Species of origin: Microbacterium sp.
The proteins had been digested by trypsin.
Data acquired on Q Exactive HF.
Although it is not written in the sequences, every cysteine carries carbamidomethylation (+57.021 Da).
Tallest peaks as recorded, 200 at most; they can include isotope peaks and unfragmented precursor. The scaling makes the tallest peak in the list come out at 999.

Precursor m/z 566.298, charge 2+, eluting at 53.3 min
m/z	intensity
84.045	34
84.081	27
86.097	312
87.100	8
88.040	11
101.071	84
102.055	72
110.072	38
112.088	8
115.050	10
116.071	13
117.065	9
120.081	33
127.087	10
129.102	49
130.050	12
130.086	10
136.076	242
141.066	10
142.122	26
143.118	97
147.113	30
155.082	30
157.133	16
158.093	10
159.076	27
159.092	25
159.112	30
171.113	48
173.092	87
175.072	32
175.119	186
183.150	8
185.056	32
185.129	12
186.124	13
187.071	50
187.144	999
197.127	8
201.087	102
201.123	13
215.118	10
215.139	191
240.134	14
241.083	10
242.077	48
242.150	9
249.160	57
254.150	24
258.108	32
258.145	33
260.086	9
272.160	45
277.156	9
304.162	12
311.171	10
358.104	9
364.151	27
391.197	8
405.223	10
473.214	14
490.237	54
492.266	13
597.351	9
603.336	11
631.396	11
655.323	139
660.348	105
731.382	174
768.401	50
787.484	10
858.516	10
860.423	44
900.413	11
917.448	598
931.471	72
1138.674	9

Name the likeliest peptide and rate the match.
TLGEAGLWER
Estimated probability: 90%
Other candidates: none in contention

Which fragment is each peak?
y1: 175.119
y2: 304.162
y3: 490.237
y5: 660.348
y6: 731.382
y7: 860.423
y8: 917.448
b2: 215.139
b3: 272.160
y1-NH3: 158.093
y3-NH3: 473.214
y8-NH3: 900.413
b2-H2O: 197.127
b3-H2O: 254.150
a2: 187.144
int. LG-CO: 143.118
int. GE-CO: 159.076
int. LG: 171.113
int. EA-CO: 173.092
int. GE: 187.071
int. EA: 201.087
int. AGL: 242.150
int. GEA: 258.108
imm(E-H2O): 84.045
imm(L/I): 86.097
imm(E): 102.055
imm(R-NH3): 112.088
imm(W): 159.092
imm(L/I) isotope: 87.100

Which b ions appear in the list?
b2 and b3.